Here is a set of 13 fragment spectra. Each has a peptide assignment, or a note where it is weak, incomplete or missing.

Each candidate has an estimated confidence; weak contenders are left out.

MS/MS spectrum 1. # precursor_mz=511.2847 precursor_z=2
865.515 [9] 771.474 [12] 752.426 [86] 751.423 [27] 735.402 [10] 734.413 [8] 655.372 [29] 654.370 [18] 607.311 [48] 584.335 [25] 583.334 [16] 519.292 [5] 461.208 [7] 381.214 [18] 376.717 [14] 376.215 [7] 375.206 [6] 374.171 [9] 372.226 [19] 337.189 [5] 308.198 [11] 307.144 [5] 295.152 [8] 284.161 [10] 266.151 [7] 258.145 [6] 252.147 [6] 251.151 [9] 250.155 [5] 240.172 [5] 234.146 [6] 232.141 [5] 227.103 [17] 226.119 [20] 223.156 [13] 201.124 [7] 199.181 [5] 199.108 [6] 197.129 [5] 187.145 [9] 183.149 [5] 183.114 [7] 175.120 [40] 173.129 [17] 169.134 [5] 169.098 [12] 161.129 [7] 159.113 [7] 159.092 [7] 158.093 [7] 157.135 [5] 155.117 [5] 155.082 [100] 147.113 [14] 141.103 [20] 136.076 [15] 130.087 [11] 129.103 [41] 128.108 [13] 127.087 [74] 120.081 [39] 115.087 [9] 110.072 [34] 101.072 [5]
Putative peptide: VTTIPEFSK 99%
Peak identities:
120.081 → imm(F)
129.103 → y1-H2O
130.087 → y1-NH3
147.113 → y1
173.129 → a2
183.114 → b2-H2O
201.124 → b2
234.146 → y2
284.161 → b3-H2O
295.152 → y5-H2O 2+
381.214 → y3
607.311 → y5

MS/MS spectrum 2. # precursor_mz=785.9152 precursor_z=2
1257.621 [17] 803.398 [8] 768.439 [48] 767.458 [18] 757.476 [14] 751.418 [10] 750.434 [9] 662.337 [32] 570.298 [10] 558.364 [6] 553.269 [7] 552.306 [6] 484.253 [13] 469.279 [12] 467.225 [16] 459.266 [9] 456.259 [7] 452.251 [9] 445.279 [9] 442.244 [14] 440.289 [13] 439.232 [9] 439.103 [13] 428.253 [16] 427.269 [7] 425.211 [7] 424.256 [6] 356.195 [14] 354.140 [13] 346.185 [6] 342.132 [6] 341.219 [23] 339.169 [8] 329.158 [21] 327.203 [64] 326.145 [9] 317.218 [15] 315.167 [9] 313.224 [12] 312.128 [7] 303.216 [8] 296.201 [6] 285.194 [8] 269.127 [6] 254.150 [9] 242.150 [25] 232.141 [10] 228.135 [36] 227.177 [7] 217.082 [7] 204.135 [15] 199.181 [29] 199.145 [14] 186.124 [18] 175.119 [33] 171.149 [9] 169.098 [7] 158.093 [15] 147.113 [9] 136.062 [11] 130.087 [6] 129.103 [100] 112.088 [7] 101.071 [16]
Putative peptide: GKKPDELAQEWAAK 90%
Peak identities:
101.071 → imm(Q)
129.103 → y1-H2O
130.087 → y1-NH3
147.113 → y1
169.098 → b2-NH3
186.124 → b2
768.439 → b7
803.398 → y7
1257.621 → y11

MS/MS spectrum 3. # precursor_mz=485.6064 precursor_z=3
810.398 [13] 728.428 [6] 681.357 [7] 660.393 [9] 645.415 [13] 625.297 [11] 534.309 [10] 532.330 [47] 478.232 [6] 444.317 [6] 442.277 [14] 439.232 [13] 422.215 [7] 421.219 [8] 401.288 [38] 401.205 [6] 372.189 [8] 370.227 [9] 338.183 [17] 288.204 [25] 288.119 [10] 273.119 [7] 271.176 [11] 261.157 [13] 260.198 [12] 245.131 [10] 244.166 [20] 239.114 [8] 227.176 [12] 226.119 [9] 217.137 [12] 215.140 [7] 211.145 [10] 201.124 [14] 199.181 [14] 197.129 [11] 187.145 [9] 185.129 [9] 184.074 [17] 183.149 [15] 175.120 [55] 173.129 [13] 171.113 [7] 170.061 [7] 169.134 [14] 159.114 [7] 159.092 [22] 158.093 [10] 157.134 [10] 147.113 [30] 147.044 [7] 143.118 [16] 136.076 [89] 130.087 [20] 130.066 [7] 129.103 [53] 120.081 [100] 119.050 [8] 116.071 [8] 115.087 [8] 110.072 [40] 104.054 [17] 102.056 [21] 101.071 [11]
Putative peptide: TVHTLEELMLLR 99%
Peak identities:
102.056 → imm(E)
104.054 → imm(M)
110.072 → imm(H)
158.093 → y1-NH3
173.129 → a2
175.120 → y1
201.124 → b2
271.176 → y2-NH3
288.204 → y2
338.183 → b3
401.288 → y3
421.219 → b4-H2O
439.232 → b4
532.330 → y4
534.309 → b5-H2O
645.415 → y5
681.357 → b6
810.398 → b7

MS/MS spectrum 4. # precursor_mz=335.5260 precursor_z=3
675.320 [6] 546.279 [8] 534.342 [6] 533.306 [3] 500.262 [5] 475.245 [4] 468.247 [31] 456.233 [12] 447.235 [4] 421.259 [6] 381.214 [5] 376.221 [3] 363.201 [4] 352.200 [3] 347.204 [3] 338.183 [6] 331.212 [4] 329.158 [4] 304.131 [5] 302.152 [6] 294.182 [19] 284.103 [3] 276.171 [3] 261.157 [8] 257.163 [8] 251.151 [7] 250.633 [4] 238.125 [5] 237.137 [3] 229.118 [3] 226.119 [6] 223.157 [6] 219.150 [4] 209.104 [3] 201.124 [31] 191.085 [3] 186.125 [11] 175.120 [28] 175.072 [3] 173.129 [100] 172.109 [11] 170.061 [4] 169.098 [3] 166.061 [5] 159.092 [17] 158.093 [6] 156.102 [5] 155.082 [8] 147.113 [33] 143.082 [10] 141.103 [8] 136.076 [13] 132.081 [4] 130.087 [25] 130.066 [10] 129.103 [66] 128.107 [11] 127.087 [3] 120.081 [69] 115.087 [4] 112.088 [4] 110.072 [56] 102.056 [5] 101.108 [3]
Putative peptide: KKPGFWNK 90%
Peak identities:
101.108 → a1
120.081 → imm(F)
129.103 → b2 2+
130.087 → y1-NH3
147.113 → y1
159.092 → imm(W)
261.157 → y2
302.152 → internal PGF
447.235 → y3

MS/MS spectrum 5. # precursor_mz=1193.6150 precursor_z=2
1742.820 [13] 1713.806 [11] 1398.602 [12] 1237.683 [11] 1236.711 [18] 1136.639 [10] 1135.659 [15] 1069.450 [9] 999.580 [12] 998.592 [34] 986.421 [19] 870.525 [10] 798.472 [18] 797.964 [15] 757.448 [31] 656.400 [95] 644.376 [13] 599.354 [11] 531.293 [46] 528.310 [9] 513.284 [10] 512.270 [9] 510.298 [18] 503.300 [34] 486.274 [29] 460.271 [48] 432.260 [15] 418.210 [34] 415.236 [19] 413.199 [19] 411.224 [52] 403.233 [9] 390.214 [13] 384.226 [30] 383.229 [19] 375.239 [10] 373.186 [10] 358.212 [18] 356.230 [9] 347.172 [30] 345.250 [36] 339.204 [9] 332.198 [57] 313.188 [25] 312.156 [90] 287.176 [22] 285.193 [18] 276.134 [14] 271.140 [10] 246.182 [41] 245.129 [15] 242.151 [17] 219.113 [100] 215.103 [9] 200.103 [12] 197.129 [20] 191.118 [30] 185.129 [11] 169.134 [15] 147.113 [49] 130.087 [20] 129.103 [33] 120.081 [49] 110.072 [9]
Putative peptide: FALAGAIC[+57.0215]C[+57.0215]SVTHGALTPVDVVK 99%
Peak identities:
110.072 → imm(H)
120.081 → imm(F)
129.103 → y1-H2O
130.087 → y1-NH3
147.113 → y1
169.134 → internal PV-CO
185.129 → internal AL
191.118 → a2
197.129 → internal PV
200.103 → internal AGA
215.103 → internal VD
219.113 → b2
242.151 → internal LAG
246.182 → y2
312.156 → internal PVD
313.188 → internal ALAG
332.198 → b3
345.250 → y3
375.239 → a4
383.229 → internal ALTP
403.233 → b4
411.224 → internal PVDV
460.271 → y4
503.300 → a6
513.284 → b6-H2O
531.293 → b6
644.376 → b7
656.400 → y6
757.448 → y7
870.525 → y8
998.592 → y10
1135.659 → y11
1236.711 → y12

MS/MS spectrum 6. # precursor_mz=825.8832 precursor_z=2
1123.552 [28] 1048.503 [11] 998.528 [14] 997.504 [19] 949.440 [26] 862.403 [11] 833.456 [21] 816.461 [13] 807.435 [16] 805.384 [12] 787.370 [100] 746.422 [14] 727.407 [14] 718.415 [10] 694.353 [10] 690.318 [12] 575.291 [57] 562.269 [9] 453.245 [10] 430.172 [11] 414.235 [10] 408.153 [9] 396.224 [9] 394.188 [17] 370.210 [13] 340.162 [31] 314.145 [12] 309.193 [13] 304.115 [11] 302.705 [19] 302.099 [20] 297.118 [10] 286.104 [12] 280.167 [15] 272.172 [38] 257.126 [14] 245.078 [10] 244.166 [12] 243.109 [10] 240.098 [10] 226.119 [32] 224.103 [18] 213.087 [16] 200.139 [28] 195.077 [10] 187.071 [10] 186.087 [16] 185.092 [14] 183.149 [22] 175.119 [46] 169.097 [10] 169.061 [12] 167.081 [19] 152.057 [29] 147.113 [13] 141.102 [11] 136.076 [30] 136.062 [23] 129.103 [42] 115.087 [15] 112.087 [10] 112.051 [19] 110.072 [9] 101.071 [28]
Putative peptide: TSDEGLVSGPPVTS[+79.9663]PK 75% / TSDEGLVSGPPVT[+79.9663]SPK 20%
The site of the modification is ambiguous.
Peak identities under the best match:
129.103 → y1-H2O
147.113 → y1
244.166 → y2
286.104 → b3-H2O
304.115 → b3
414.235 → y4-H3PO4
690.318 → y6-H2O
787.370 → y7-H2O
805.384 → y7
862.403 → y8
949.440 → y9
1048.503 → y10

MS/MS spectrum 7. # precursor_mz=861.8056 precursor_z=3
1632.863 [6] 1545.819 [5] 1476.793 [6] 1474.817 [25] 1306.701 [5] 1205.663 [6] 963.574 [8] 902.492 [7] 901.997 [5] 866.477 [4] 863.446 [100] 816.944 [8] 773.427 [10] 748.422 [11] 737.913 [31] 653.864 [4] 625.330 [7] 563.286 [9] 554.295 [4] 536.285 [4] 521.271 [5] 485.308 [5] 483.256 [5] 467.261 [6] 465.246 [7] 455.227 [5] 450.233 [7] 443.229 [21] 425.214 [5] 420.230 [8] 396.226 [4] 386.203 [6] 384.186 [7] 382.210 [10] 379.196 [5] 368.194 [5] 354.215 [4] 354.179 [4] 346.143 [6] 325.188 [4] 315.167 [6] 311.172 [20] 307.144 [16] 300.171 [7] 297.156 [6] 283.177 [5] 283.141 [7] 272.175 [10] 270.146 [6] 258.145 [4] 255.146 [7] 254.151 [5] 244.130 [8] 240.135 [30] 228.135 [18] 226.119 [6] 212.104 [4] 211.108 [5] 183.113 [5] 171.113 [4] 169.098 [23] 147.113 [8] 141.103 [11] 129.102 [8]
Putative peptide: LNPAAAATAAVSAPATGNAPRPQPAGLK 99%
Peak identities:
129.102 → y1-H2O
147.113 → y1
211.108 → b2-NH3
226.119 → internal PAG
228.135 → b2
240.135 → internal PAA
244.130 → internal AAT
258.145 → internal AVS
270.146 → internal PAT
283.141 → internal NPA
297.156 → internal QPA
311.172 → internal PAAA
315.167 → internal AAAT
325.188 → b3
354.179 → internal NPAA
379.196 → b4-NH3
382.210 → internal PAAAA
396.226 → b4
450.233 → b5-NH3
467.261 → b5
483.256 → internal PAAAAT
485.308 → y5
521.271 → b6-NH3
653.864 → y13 2+
737.913 → y15 2+
773.427 → y16 2+
816.944 → y17 2+
866.477 → y18 2+
901.997 → y19 2+
902.492 → y19 2+ isotope
963.574 → y9
1205.663 → y12
1306.701 → y13
1474.817 → y15
1632.863 → y17

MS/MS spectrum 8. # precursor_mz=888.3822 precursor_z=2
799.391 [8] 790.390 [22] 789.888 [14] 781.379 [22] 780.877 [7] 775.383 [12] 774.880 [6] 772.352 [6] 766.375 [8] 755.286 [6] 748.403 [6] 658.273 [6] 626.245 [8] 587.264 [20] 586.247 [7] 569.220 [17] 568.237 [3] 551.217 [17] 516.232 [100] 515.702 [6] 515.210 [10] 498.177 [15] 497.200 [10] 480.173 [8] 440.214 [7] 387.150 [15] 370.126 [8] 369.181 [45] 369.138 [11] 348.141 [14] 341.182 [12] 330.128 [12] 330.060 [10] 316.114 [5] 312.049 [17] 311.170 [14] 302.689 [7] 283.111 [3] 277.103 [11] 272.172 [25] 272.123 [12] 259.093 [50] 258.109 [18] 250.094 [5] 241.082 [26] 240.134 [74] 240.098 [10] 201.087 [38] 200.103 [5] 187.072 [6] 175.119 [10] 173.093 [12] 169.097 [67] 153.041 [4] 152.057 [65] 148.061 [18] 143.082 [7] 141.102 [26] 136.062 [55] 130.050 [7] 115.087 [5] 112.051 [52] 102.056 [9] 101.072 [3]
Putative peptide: EAQADAY[+79.9663]VVMENEVK 55%
Peak identities:
101.072 → imm(Q)
102.056 → a1
173.093 → a2
201.087 → b2
497.200 → b5-H2O
498.177 → b5-NH3
515.210 → b5
568.237 → b6-H2O
569.220 → b6-NH3
586.247 → b6

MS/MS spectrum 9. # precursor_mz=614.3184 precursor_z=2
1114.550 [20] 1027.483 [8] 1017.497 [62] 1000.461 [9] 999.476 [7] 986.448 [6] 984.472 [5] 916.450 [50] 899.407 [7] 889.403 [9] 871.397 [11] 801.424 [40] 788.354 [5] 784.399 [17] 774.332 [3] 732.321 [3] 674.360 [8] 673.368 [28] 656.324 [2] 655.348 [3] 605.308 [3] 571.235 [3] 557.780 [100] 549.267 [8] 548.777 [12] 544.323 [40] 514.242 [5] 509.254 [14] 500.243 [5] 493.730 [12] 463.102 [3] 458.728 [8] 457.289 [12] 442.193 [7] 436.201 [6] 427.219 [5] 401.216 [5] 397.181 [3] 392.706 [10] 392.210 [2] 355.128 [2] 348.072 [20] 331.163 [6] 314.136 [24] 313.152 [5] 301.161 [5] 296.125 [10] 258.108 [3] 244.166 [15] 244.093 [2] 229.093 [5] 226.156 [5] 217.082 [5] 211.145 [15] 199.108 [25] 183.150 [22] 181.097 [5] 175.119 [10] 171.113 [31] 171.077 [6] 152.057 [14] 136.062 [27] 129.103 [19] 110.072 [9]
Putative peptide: IPTDQESGRPK 99%
Peak identities:
129.103 → y1-H2O
171.113 → internal PT-CO
181.097 → internal PT-H2O
183.150 → a2
199.108 → internal PT
211.145 → b2
217.082 → internal TD
226.156 → y2-H2O
244.093 → internal DQ
244.166 → y2
258.108 → internal QE
296.125 → internal PTD-H2O
301.161 → internal SGR
314.136 → internal PTD
392.210 → y7-H2O 2+
392.706 → y7-NH3 2+
401.216 → y7 2+
427.219 → b4
442.193 → internal PTDQ
457.289 → y4
458.728 → y8 2+
500.243 → y9-H2O 2+
509.254 → y9 2+
544.323 → y5
548.777 → y10-H2O 2+
549.267 → y10-NH3 2+
557.780 → y10 2+
571.235 → internal PTDQE
655.348 → y6-H2O
673.368 → y6
784.399 → y7-NH3
801.424 → y7
916.450 → y8
984.472 → b9
1017.497 → y9
1114.550 → y10

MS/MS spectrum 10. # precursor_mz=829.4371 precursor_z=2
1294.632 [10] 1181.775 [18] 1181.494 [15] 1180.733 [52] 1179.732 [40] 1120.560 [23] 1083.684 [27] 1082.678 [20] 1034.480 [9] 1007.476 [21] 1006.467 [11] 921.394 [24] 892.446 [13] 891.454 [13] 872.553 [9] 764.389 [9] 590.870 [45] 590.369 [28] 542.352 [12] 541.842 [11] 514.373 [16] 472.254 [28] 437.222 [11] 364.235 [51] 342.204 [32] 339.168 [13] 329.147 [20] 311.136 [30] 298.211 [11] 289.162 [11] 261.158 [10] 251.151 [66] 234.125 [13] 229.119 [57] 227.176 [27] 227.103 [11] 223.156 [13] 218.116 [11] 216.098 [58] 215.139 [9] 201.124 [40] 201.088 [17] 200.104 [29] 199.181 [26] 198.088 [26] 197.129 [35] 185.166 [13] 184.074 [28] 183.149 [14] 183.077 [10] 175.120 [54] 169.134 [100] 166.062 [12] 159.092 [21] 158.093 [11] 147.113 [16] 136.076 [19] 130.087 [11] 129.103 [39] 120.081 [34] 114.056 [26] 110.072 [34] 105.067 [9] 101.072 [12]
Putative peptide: LHLIFIGPESMMNR 90%
Peak identities:
110.072 → imm(H)
120.081 → imm(F)
158.093 → y1-NH3
175.120 → y1
223.156 → a2
251.151 → b2
289.162 → y2
364.235 → b3
921.394 → y8
1034.480 → y9
1294.632 → y11

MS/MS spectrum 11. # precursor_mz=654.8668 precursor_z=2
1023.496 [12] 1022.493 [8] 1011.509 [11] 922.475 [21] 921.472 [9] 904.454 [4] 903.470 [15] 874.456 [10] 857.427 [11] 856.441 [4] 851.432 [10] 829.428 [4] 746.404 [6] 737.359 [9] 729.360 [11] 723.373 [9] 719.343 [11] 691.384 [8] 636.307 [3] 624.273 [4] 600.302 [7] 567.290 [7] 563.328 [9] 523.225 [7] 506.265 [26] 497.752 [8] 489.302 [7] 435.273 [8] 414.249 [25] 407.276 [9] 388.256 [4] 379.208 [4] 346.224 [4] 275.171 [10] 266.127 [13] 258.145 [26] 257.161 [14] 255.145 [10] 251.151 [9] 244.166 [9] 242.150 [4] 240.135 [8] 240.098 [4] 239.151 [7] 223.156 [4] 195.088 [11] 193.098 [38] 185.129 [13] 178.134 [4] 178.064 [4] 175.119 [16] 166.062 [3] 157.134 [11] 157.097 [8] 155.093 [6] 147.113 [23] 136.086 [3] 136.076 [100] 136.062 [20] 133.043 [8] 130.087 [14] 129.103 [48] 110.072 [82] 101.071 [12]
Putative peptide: LAIHQQETLQK 99%
Peak identities:
101.071 → imm(Q)
110.072 → imm(H)
129.103 → y1-H2O
130.087 → y1-NH3
147.113 → y1
157.134 → a2
185.129 → b2
257.161 → y2-H2O
258.145 → y2-NH3
275.171 → y2
379.208 → internal IHQ
388.256 → y3
407.276 → a4
435.273 → b4
489.302 → y4
497.752 → y8-NH3 2+
506.265 → y8 2+
523.225 → internal HQQE
563.328 → b5
691.384 → b6
746.404 → y6
856.441 → y7-H2O
857.427 → y7-NH3
874.456 → y7
903.470 → b8-H2O
904.454 → b8-NH3
921.472 → b8
1011.509 → y8

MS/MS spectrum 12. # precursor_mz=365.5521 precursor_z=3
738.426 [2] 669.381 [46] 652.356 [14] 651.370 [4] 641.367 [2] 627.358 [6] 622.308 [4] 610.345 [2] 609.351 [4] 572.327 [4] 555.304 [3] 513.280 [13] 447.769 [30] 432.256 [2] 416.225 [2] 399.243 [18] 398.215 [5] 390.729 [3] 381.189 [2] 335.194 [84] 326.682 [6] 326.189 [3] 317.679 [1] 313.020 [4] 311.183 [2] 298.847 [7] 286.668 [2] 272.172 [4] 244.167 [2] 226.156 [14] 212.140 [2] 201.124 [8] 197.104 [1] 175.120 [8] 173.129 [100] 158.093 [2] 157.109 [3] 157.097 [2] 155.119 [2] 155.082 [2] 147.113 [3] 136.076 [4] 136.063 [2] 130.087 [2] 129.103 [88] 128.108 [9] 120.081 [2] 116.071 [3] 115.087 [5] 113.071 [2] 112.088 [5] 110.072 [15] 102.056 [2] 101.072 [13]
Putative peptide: TVPKPSGRPR 99%
Peak identities:
112.088 → imm(R-NH3)
157.109 → y1-H2O
158.093 → y1-NH3
173.129 → a2
175.120 → y1
201.124 → b2
226.156 → internal PK
272.172 → y2
286.668 → y5 2+
298.847 → y8 3+
311.183 → internal GRP
326.189 → y6-H2O 2+
326.682 → y6-NH3 2+
335.194 → y6 2+
390.729 → y7-NH3 2+
398.215 → internal PSGR
399.243 → y7 2+
447.769 → y8 2+
555.304 → y5-NH3
572.327 → y5
651.370 → y6-H2O
652.356 → y6-NH3
669.381 → y6

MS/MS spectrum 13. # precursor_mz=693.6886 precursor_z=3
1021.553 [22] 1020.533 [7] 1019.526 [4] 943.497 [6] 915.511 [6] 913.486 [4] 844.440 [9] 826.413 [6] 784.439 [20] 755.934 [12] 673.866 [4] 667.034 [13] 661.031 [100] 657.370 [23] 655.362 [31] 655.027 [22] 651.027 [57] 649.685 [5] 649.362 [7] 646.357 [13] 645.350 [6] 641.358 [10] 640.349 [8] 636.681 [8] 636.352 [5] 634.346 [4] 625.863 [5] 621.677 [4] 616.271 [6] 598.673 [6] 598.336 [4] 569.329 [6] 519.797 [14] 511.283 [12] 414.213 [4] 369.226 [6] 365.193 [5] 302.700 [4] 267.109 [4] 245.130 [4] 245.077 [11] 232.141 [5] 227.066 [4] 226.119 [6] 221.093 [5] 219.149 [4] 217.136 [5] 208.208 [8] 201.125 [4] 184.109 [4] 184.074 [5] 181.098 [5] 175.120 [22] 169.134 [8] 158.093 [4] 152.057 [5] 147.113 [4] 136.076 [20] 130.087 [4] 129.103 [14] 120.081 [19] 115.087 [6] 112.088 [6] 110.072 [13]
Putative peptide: T[+79.9663]SSRGPYLVPQRPGLNTR 40% / TS[+79.9663]SRGPYLVPQRPGLNTR 25% / TSS[+79.9663]RGPYLVPQRPGLNTR 20%
The site of the modification is ambiguous.
Peak identities under the best match:
112.088 → imm(R-NH3)
136.076 → imm(Y)
158.093 → y1-NH3
175.120 → y1
226.119 → internal PQ
414.213 → b4-H3PO4
511.283 → y9-NH3 2+
519.797 → y9 2+
569.329 → y10 2+
625.863 → y11 2+
640.349 → y6-NH3
657.370 → y6
661.031 → prec-H3PO4 3+
755.934 → y13 2+
784.439 → y14 2+
844.440 → b8-H3PO4
943.497 → b9-H3PO4
1021.553 → y9-NH3

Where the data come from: The biological material was derived from Neurospora crassa. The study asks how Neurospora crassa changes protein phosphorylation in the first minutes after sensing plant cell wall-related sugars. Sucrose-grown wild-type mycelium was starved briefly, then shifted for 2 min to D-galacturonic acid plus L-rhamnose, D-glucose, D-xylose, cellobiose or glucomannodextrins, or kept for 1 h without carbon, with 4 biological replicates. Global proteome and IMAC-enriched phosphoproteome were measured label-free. Digestion of the proteins employed trypsin. Mass spectrometer used: Q Exactive.